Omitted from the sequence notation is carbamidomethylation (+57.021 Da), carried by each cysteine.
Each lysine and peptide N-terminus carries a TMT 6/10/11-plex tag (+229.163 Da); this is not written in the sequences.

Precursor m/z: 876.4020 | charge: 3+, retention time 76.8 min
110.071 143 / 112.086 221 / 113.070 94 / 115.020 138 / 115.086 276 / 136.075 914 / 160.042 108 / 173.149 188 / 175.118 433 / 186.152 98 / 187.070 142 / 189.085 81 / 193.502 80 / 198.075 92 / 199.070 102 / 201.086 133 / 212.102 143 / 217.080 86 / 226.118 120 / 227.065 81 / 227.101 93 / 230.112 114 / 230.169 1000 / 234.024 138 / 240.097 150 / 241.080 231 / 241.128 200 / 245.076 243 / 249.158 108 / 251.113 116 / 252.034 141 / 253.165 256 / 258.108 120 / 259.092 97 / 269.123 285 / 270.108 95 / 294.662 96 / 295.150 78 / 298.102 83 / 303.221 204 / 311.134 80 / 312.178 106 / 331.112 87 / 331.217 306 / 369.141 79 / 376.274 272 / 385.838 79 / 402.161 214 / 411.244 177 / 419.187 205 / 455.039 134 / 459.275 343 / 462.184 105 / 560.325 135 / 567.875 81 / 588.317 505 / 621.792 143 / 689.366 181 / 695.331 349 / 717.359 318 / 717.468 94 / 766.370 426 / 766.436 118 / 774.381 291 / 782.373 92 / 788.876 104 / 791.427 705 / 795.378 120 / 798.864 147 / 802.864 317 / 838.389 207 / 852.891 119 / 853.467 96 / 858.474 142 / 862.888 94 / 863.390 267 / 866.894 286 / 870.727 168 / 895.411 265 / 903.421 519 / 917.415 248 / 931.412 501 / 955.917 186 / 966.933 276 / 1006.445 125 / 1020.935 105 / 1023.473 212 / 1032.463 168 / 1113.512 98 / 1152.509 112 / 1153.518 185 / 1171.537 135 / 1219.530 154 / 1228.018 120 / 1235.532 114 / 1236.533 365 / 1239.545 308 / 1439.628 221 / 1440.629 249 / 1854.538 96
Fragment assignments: imm R-NH3 112.09 | imm Y 136.08 | int(EG) 187.07 | int(ES-CO) 189.09 | int(ES-H2O) 199.07 | int(AE) 201.09 | int(ES) 217.08 | int(QE-CO) 230.11 | whole tag 230.17 | int(QE-H2O) 240.10 | int(EE-H2O) 241.08 | y2-H2O 245.08 | int(QE) 258.11 | int(EE) 259.09 | a1 303.22 | b1 331.22 | y3-NH3 402.16 | y3 419.19 | b2 459.28 | a3 560.33 | b3 588.32 | b9-NH3++ 621.79 | a4 689.37 | y5 695.33 | b4 717.36 | y6 766.37 | b5 774.38 | b12++ 802.86 | y14++ 862.89 | b13++ 866.89 | precursor-NH3+++ 870.73 | y7 895.41 | b6 903.42 | b14++ 931.41 | y16++ 955.92 | b15++ 966.93 | y8-NH3 1006.45 | y8 1023.47 | b7 1032.46 | y9 1152.51 | b8-NH3 1171.54 | y10 1239.55 | y12 1439.63 | y12 isotope 1440.63
Assignment: TQEEGEERAESEQEAYLRED (confidence 0.99)
PTMs: only the fixed ones; Molecular formula: C104[13C]4H168N29[15N]O46; Monoisotopic mass: 2626.1834 Da; Mass error: +0.3 ppm; Matched intensity: 57%; Bond coverage: 15 of 19; Source protein: Diablo IAP-binding mitochondrial protein (DIABLO, Q9NR28); Organism: Homo sapiens; Precursor neutral mass: 2626.184 Da; Order not shown by the fragments: A9-E10, Y16-L17, R18-D20

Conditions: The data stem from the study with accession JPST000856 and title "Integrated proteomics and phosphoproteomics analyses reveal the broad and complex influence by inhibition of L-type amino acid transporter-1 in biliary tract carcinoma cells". The sample originates from Homo sapiens. Experimental condition: strain: KKU-055; material: biliary tract cancer cells; extract: whole proteome. The peptides come from proteins digested with trypsin. Instrument = Q Exactive.